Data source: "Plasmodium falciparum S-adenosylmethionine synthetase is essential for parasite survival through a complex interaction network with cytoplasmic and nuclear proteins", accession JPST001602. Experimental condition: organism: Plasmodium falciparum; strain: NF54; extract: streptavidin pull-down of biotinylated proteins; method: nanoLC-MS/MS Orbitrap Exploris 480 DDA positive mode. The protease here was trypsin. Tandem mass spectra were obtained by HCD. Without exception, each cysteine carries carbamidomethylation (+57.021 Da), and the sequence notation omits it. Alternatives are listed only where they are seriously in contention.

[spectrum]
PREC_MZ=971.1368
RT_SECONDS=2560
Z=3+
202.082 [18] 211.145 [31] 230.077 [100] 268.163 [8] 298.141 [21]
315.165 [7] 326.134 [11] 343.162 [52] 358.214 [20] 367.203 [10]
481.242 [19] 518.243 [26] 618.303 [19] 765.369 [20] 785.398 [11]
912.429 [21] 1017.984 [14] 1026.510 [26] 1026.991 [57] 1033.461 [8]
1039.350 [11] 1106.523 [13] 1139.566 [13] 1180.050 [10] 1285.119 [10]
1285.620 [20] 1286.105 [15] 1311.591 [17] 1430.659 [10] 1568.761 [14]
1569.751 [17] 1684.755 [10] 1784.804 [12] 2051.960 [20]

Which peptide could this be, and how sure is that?
NDIPIFCPGLTDGSLGDNLFFHNYGK
ID confidence: confident

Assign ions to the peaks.
202.08 → a2
211.15 → internal-IP
230.08 → b2
315.17 → a3
326.13 → b3-NH3
343.16 → b3
358.21 → internal-PIF
367.20 → y3
481.24 → y4
518.24 → internal-PIFC
618.30 → y5
765.37 → y6
912.43 → y7
1017.98 → y19-NH3²⁺
1026.51 → y19²⁺
1106.52 → y20²⁺
1139.57 → y9
1180.05 → y21²⁺
1285.12 → y23²⁺
1285.62 → y23²⁺ M+1
1311.59 → y11
1568.76 → y14
1569.75 → y14 M+1
1784.80 → y16
2051.96 → y19